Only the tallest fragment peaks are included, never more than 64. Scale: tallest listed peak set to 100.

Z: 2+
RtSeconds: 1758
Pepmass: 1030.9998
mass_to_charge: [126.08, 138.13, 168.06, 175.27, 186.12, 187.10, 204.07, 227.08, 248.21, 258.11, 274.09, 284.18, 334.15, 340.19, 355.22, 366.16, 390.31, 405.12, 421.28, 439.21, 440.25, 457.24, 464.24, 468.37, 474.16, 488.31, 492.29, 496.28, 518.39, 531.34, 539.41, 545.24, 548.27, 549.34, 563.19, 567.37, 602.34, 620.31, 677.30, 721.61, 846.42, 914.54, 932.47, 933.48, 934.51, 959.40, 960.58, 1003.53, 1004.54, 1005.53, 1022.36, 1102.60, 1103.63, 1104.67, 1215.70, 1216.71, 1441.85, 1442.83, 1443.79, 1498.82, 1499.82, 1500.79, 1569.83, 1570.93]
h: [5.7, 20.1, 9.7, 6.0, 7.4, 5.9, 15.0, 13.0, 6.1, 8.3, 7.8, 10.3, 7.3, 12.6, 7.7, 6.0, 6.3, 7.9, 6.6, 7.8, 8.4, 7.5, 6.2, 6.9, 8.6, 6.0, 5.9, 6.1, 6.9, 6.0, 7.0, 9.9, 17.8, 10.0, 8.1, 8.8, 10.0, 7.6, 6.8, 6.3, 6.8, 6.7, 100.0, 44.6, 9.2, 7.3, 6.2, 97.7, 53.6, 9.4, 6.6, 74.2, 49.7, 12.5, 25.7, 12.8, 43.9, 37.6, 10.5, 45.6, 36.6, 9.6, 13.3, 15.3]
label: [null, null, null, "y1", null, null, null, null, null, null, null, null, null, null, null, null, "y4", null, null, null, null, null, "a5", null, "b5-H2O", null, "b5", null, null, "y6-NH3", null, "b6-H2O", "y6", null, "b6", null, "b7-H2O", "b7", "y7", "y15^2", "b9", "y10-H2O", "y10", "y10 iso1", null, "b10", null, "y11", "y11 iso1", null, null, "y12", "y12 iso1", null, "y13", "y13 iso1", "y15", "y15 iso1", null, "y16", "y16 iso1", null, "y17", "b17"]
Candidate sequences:
#1 ASFGEAGPEIVAPSAEGTAGSR, almost certain
PTMs: none; Theoretical neutral mass: 2059.9811 Da; Matched intensity: 72%; Backbone bonds with an ion: 12 of 21; Measured neutral mass: 2059.985 Da; Specificity: one end was not made by the enzyme; Stretches of unproven order: A1-E5, P8-E9, P13-A15, A19-S21

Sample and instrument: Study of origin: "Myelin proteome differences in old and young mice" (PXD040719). The sample under study is from Mus musculus. Recorded for this sample: strain: C57BL/6J; material: sciatic nerve myelin fraction (pooled nerves); extract: myelin isolated by sucrose gradient ultracentrifugation. Proteolytic enzyme: trypsin. Mass spectrometer Orbitrap Fusion Lumos, fragmentation HCD. Fragment tolerance: 0.5 m/z.